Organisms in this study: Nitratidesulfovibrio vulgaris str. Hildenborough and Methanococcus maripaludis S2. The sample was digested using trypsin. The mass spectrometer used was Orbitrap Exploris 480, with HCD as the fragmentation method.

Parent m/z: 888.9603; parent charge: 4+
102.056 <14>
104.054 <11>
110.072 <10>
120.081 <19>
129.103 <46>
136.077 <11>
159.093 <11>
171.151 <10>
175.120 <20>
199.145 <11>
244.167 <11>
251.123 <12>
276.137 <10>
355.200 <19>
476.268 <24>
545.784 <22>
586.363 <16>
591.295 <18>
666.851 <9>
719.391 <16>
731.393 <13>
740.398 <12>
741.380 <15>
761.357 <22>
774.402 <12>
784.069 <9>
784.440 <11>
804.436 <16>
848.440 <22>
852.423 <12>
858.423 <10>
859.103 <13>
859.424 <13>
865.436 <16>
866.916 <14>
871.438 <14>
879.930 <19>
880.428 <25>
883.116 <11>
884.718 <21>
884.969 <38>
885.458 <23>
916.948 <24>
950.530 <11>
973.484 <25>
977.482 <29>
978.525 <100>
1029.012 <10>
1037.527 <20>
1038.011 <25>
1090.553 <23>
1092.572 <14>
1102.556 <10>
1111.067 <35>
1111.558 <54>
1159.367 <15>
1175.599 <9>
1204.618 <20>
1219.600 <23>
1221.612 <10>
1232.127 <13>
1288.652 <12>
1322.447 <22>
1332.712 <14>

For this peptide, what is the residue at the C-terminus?
R, arginine.

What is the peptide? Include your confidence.
MFGYRPLIPEKFQIENQEIEIEEKDGMLR
Posterior probability: 0.99

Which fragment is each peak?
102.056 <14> [imm E]
104.054 <11> [imm M]
110.072 <10> [?]
120.081 <19> [imm F]
129.103 <46> [?]
136.077 <11> [imm Y]
159.093 <11> [?]
171.151 <10> [?]
175.120 <20> [y(1)]
199.145 <11> [?]
244.167 <11> [?]
251.123 <12> [a(2)]
276.137 <10> [int. FQ]
355.200 <19> [int. PEK]
476.268 <24> [y(4)]
545.784 <22> [y(9)++]
586.363 <16> [?]
591.295 <18> [y(5)]
666.851 <9> [b(11)++]
719.391 <16> [y(6)]
731.393 <13> [b(12)-H2O++]
740.398 <12> [b(12)++]
741.380 <15> [?]
761.357 <22> [?]
774.402 <12> [?]
784.069 <9> [?]
784.440 <11> [?]
804.436 <16> [b(13)++]
848.440 <22> [y(7)]
852.423 <12> [y(14)++]
858.423 <10> [?]
859.103 <13> [y(21)+++]
859.424 <13> [?]
865.436 <16> [b(7)]
866.916 <14> [?]
871.438 <14> [?]
879.930 <19> [?]
880.428 <25> [?]
883.116 <11> [?]
884.718 <21> [?]
884.969 <38> [?]
885.458 <23> [?]
916.948 <24> [y(15)++]
950.530 <11> [a(8)]
973.484 <25> [y(16)++]
977.482 <29> [y(8)]
978.525 <100> [b(8)]
1029.012 <10> [y(17)-NH3++]
1037.527 <20> [y(17)++]
1038.011 <25> [b(17)-NH3++]
1090.553 <23> [y(9)]
1092.572 <14> [?]
1102.556 <10> [b(18)-NH3++]
1111.067 <35> [b(18)++]
1111.558 <54> [?]
1159.367 <15> [?]
1175.599 <9> [?]
1204.618 <20> [b(10)]
1219.600 <23> [y(10)]
1221.612 <10> [?]
1232.127 <13> [b(20)++]
1288.652 <12> [b(21)++]
1322.447 <22> [?]
1332.712 <14> [b(11)]

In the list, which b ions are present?
b7, b8, b10, b11, b12, b13, b18, b20 and b21.

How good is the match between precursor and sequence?
Theory gives m/z 888.9521; the error is then +9.2 ppm.

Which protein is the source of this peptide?
Conserved hypothetical archaeal protein (MMP0535, Q6LZT8, Methanococcus maripaludis), residues 1 to 29.